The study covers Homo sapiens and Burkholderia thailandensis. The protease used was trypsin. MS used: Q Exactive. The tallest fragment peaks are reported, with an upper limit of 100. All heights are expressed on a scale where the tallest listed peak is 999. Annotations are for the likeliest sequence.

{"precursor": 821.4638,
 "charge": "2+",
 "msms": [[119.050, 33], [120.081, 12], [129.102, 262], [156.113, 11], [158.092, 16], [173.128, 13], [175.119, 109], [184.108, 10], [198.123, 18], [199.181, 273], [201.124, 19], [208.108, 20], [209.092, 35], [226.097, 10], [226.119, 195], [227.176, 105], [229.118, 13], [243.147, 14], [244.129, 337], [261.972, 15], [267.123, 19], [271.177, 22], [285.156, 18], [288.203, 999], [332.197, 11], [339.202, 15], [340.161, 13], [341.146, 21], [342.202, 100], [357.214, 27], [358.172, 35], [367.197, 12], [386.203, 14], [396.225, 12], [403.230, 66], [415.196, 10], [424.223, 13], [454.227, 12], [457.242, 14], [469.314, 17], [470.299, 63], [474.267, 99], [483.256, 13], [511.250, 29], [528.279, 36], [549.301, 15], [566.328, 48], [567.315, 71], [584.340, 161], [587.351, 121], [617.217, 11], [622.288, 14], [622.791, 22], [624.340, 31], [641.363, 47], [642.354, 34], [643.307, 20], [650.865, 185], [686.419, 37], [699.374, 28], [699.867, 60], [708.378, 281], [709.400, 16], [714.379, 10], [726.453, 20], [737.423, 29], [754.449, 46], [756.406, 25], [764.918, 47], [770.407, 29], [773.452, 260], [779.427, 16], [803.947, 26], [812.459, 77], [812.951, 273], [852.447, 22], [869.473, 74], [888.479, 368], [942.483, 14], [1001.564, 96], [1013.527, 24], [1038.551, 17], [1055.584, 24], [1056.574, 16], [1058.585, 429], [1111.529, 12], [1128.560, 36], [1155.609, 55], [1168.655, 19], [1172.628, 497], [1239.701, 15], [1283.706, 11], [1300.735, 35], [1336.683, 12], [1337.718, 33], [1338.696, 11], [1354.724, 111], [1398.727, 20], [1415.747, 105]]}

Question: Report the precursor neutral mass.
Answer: 1640.913 Da. Working: subtract the proton mass 1.00728 from the m/z, then multiply by 2.

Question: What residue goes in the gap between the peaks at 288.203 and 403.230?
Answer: Difference 115.027, in line with aspartate (D) (residue mass 115.027).

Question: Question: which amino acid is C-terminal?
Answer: Arginine, R.

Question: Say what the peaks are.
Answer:
mz,ion
175.119,y1 +R
288.203,y2 +L
403.230,y3 +D
474.267,y4 +A
587.351,y5 +L
686.419,y6 +V
773.452,y7 +S
888.479,y8 +D
1001.564,y9 +I
1058.585,y10 +G
1172.628,y11 +N
650.865,y12(2+) +K
1415.747,y13 +D
708.378,y13(2+)
764.918,y14(2+) +I
227.176,b2 +LI
342.202,b3 +D
470.299,b4 +K
584.340,b5 +N
641.363,b6 +G
754.449,b7 +I
869.473,b8 +D
1168.655,b11 +SVL
1239.701,b12 +A
1354.724,b13 +D
158.092,y1-17
271.177,y2-17
386.203,y3-17
457.242,y4-17
1155.609,y11-17
1283.706,y12-17
642.354,y12-17(2+)
1398.727,y13-17
699.374,y13-18(2+)
699.867,y13-17(2+)
756.406,y14-17(2+)
566.328,b5-18
567.315,b5-17
624.340,b6-17
737.423,b7-17
852.447,b8-17
1038.551,b10-17
199.181,a2
726.453,a7
812.459,prec-18(2+)
812.951,prec-17(2+)
201.124,internal ID-28
229.118,internal ID
243.147,internal KN
244.129,internal DK
285.156,internal NGI
357.214,internal IDK
358.172,internal DKN
415.196,internal DKNG

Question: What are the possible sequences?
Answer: LIDKNGIDSVLADLR [very high, 99%]

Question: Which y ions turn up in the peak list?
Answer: y1, y2, y3, y4, y5, y6, y7, y8, y9, y10, y11, y12, y13 and y14.

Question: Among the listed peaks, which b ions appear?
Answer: b2, b3, b4, b5, b6, b7, b8, b11, b12 and b13.

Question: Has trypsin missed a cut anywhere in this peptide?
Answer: Cleavage was missed after K4, for a total of 1.